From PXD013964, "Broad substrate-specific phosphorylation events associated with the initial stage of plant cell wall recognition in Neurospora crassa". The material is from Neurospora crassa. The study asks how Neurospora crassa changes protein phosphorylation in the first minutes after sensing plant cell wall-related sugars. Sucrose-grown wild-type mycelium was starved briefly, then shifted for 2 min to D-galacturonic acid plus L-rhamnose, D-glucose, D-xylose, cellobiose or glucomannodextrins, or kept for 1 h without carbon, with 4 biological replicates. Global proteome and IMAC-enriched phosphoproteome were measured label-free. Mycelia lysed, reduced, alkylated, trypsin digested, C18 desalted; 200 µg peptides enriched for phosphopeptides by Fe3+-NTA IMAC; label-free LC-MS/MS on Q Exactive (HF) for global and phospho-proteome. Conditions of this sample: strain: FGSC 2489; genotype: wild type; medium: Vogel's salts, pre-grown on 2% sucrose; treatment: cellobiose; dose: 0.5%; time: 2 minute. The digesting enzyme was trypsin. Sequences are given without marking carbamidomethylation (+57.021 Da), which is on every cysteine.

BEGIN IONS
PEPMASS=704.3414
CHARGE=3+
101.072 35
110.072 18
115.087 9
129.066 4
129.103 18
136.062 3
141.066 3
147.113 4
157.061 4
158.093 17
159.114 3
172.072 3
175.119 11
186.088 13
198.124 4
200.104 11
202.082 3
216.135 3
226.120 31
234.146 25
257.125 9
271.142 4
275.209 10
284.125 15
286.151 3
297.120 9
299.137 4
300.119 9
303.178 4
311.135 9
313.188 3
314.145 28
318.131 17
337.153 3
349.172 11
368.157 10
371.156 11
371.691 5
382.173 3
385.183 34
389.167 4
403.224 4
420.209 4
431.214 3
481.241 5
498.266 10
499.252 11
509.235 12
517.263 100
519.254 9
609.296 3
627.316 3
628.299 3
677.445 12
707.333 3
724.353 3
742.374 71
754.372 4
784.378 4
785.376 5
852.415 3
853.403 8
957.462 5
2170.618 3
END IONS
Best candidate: NAQAIQQAAGNSSQPQPADSK
Posterior probability: 0.99
PTMs: none
Precursor mass error: -0.7 ppm
Intensity explained: 78%
Bonds covered: 11 of 20
Neutral mass: 2110.002 Da
Matched peaks: y1 147.113; y2 234.146; y3 349.172; y4 420.209; y5 517.263; y7 742.374; y7^2 371.691; y9 957.462; b2 186.088; b3 314.145; b4 385.183; b5 498.266; y1-H2O 129.103; y2-H2O 216.135; y5-H2O 499.252; y6-H2O 627.316; y6-NH3 628.299; y7-H2O 724.353; y8-H2O 852.415; y8-NH3 853.403; b3-NH3 297.120; b4-NH3 368.157; b5-NH3 481.241; b6-NH3 609.296; a2 158.093; a3 286.151; int. AG 129.066; int. GN 172.072; int. QP-CO 198.124; int. AQ 200.104; int. NS 202.082; int. QP 226.120; int. QQ 257.125; int. AQA 271.142; int. PAD 284.125; int. QAI 313.188; int. PADS 371.156; int. PQPAD 509.235; Imm-Q 101.072